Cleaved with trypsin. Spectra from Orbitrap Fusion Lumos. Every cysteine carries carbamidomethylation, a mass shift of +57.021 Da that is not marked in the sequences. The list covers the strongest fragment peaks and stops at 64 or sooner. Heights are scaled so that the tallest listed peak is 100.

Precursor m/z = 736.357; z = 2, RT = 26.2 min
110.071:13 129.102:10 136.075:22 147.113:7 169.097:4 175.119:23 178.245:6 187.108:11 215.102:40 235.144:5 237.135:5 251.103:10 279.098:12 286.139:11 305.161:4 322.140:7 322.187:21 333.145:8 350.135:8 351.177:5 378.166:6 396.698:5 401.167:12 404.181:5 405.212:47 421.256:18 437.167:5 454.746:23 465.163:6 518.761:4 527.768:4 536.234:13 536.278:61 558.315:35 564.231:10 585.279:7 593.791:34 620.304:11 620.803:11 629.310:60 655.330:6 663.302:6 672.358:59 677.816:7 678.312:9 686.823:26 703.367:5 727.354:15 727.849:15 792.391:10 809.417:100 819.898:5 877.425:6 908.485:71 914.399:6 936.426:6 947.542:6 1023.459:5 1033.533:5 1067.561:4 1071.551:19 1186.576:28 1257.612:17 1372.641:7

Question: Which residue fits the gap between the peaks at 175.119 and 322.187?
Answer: With a residue mass of 147.068, phenylalanine (F) matches the gap of 147.068.

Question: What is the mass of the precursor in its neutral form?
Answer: It comes to 1470.699 Da, via (m/z − 1.00728) × 2.

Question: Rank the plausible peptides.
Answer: VDAN(deam)YVHNHVFR 99%

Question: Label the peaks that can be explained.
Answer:
110.071	Imm-H
136.075	Imm-Y
175.119	y(1)
187.108	a(2)
215.102	b(2)
237.135	int(VH)
251.103	int(N(deam)Y-CO)
279.098	int(N(deam)Y)
286.139	b(3)
305.161	y(2)-NH3
322.187	y(2)
350.135	int(AN(deam)Y)
351.177	int(VHN)
378.166	int(N(deam)YV)
396.698	y(6)-NH3(2+)
401.167	b(4)
405.212	y(6)(2+)
421.256	y(3)
454.746	y(7)(2+)
465.163	int(DAN(deam)Y)
527.768	y(8)-NH3(2+)
536.234	a(5)
536.278	y(8)(2+)
558.315	y(4)
564.231	b(5)
585.279	y(9)-NH3(2+)
593.791	y(9)(2+)
620.803	y(10)-NH3(2+)
629.310	y(10)(2+)
655.330	y(5)-NH3
663.302	b(6)
672.358	y(5)
677.816	y(11)-H2O(2+)
678.312	y(11)-NH3(2+)
686.823	y(11)(2+)
727.354	precursor-H2O(2+)
727.849	precursor-NH3(2+)
792.391	y(6)-NH3
809.417	y(6)
908.485	y(7)
914.399	b(8)
1071.551	y(8)
1186.576	y(9)
1257.612	y(10)
1372.641	y(11)

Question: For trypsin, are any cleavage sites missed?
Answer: None.

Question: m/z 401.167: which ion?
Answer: m/z 401.167, ion b(4), the first 4 residues (VDAN), charge 1+.